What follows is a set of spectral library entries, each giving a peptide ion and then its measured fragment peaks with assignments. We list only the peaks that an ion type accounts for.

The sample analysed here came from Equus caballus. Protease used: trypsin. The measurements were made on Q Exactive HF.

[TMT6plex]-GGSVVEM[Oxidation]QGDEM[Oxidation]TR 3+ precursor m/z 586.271
158.0926:0.04 "y_1-NH3"
175.1189:0.25 "y_1"
212.1027:0.07 "y_3++"
230.1697:0.23 "intact tag"
245.0761:0.04 "internal DE"
259.0743:0.14 "internal EM[Oxidation]-H2O"
259.1396:0.06 "y_2-NH3"
276.1009:0.07 "internal M[Oxidation]Q"
276.1665:0.08 "y_2"
277.0844:0.06 "internal EM[Oxidation]"
344.2130:0.05 "b_2"
359.2023:0.05 "y_3-CH4SO"
403.2503:0.07 "a_3"
423.2009:0.08 "y_3"
431.2447:0.37 "b_3"
488.2455:0.20 "y_4-CH4SO"
502.3183:0.29 "a_4"
512.3025:0.07 "b_4-H2O"
530.3134:1.00 "b_4"
552.2443:0.06 "y_4"
601.3860:0.12 "a_5"
603.2713:0.11 "y_5-CH4SO"
629.3817:0.44 "b_5"
660.2944:0.29 "y_6-CH4SO"
667.2693:0.06 "y_5"
724.2943:0.20 "y_6"
730.4287:0.07 "a_6"
758.4240:0.32 "b_6"
788.3527:0.20 "y_7-CH4SO"
835.3242:0.10 "y_7-NH3"
852.3500:0.05 "y_7"
Confidence: 0.99

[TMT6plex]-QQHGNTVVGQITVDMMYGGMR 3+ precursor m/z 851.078
110.0716:0.44 "imm. H"
136.0757:0.08 "imm. Y"
175.1189:0.25 "y_1"
186.0873:0.07 "internal GQ"
230.1701:0.65 "intact tag"
312.1764:0.12 "b_3++"
340.6873:0.18 "b_4++"
358.2283:0.12 "b_1"
397.7087:0.47 "b_5++"
439.2272:1.00 "b_6-H2O++"
448.2325:0.60 "b_6++"
486.2872:0.20 "b_2"
488.7614:0.25 "b_7-H2O++"
497.7665:0.19 "b_7++"
547.3011:0.14 "b_8++"
583.2651:0.08 "y_5"
623.3455:0.14 "b_3"
639.8409:0.07 "b_10++"
714.3050:0.07 "y_6"
794.4094:0.09 "b_5"
845.3458:0.33 "y_7"
895.4607:0.07 "b_6"
960.3724:0.21 "y_8"
994.5261:0.07 "b_7"
1059.4407:0.13 "y_9"
1160.4888:0.37 "y_10"
1273.5720:0.12 "y_11"
1458.6531:0.24 "y_13"
1557.7206:0.12 "y_14"
Confidence: 0.99

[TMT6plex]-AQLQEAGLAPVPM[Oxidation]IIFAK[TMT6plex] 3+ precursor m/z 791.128
120.0809:0.10 "imm. F"
230.1699:0.77 "intact tag"
273.2119:0.24 "a_1"
294.1807:0.09 "internal PVP"
301.2067:0.51 "b_1"
358.1785:0.34 "internal PM[Oxidation]I"
376.2751:0.31 "y_1"
429.2654:0.17 "b_2"
447.3120:0.40 "y_2"
514.3546:0.14 "a_3"
532.8218:0.14 "y_7++"
542.3490:1.00 "b_3"
594.3802:0.70 "y_3"
670.4073:0.21 "b_4"
707.4641:0.43 "y_4"
799.4496:0.22 "b_5"
820.5480:0.26 "y_5"
870.4874:0.16 "b_6"
927.5034:0.71 "b_7"
1000.6373:0.34 "y_7-CH4SO"
1012.5972:0.14 "a_8"
1040.5851:0.31 "b_8"
1064.6366:0.13 "y_7"
1111.6293:0.43 "b_9"
1196.7611:0.10 "y_9-CH4SO"
Confidence: 0.99

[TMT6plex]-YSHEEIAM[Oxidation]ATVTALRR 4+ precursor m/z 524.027
110.0716:1.00 "imm. H"
112.0872:0.09 "imm. R-NH3"
175.1189:0.62 "y_1"
219.0797:0.07 "internal AM[Oxidation]"
230.1700:0.39 "intact tag"
259.0923:0.12 "internal EE"
309.1657:0.61 "b_3++"
358.2315:0.08 "y_6++"
365.2382:0.08 "a_1"
373.6869:0.58 "b_4++"
393.2329:0.19 "b_1"
408.7557:0.08 "y_7++"
427.2773:0.09 "y_3-NH3"
429.2030:0.08 "b_5-H2O++"
438.2081:0.78 "b_5++"
444.2743:0.20 "y_8++"
452.2699:0.09 "a_2"
462.2542:0.08 "b_2-H2O"
480.2652:0.63 "b_2"
494.7502:0.14 "b_6++"
498.3145:0.08 "y_4-NH3"
521.3116:0.65 "y_10-CH4SO++"
530.2686:0.13 "b_7++"
553.3104:0.11 "y_10++"
589.3292:0.15 "a_3"
599.3613:0.22 "y_5-NH3"
616.3893:0.11 "y_5"
617.3239:0.35 "b_3"
698.4302:0.10 "y_6-NH3"
746.3670:0.09 "b_4"
799.4778:0.08 "y_7-NH3"
875.4094:0.09 "b_5"
Confidence: 0.99

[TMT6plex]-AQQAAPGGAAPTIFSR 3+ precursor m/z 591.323
141.1021:0.03 "internal AP-CO"
155.0814:0.22 "internal PG"
158.0925:0.04 "y_1-NH3"
169.0970:0.04 "internal AP"
171.1126:0.05 "internal PT-CO"
175.1188:0.16 "y_1"
181.0971:0.06 "internal PT-H2O"
186.0871:0.04 "internal GGA"
199.1077:0.08 "internal PT"
212.1028:0.46 "internal PGG"
215.1366:0.13 "internal TI"
229.1293:0.03 "internal QQ-CO"
230.1702:0.11 "intact tag"
245.1244:0.05 "y_2-NH3"
257.1244:0.06 "internal QQ"
262.1505:0.03 "y_2"
273.2119:0.03 "a_1"
283.1399:0.41 "internal APGG"
294.1808:0.06 "internal PTI-H2O"
301.2071:0.19 "b_1"
312.1915:0.06 "internal PTI"
354.1768:0.21 "internal PGGAA"
360.7054:0.06 "y_6++"
392.1924:0.05 "y_3-NH3"
401.2711:0.03 "a_2"
409.2186:0.09 "y_3"
429.2657:0.43 "b_2"
459.2603:0.03 "internal PTIF"
522.3033:0.06 "y_4"
529.3292:0.18 "a_3"
537.2905:0.04 "y_11++"
557.3242:1.00 "b_3"
600.3664:0.20 "a_4"
623.3505:0.13 "y_5"
628.3613:0.94 "b_4"
671.4039:0.17 "a_5"
699.3982:0.78 "b_5"
702.3953:0.04 "y_6-H2O"
703.3764:0.06 "y_6-NH3"
720.4035:0.75 "y_6"
791.4406:0.21 "y_7"
862.4780:0.07 "y_8"
910.4927:0.03 "b_8"
919.4987:0.21 "y_9"
976.5211:0.47 "y_10"
981.5295:0.04 "b_9"
1055.5613:0.03 "y_11-H2O"
1073.5737:0.65 "y_11"
Confidence: 0.99